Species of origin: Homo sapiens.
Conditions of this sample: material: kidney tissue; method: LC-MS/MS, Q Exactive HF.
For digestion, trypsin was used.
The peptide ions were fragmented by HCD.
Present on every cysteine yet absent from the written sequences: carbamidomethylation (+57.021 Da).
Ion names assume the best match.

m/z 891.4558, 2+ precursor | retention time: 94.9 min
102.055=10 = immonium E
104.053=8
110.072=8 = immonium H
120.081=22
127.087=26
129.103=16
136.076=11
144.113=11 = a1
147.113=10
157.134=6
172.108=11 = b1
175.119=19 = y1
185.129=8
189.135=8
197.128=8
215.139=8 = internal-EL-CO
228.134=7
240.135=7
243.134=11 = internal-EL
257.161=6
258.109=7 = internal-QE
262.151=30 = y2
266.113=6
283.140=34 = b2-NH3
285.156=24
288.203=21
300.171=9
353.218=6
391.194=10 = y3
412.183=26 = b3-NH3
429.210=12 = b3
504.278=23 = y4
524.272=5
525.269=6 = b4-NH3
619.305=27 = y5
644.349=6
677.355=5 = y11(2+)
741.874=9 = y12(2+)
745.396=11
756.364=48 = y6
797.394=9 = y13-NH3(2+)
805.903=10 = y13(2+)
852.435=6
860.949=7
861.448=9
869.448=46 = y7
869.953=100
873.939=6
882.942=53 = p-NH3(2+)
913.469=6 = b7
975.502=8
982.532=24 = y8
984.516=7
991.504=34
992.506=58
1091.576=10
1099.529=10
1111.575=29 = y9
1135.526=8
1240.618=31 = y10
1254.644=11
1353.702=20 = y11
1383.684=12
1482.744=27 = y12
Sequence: [+43.0058]-KQELEEILHDLESR (almost certain, 99%)
Molecular formula: C75H124N22O28
Source protein: Myosin-10 (MYH10, P35580)
Species: Homo sapiens
Measured neutral mass: 1780.897 Da
Stretches of unproven order: none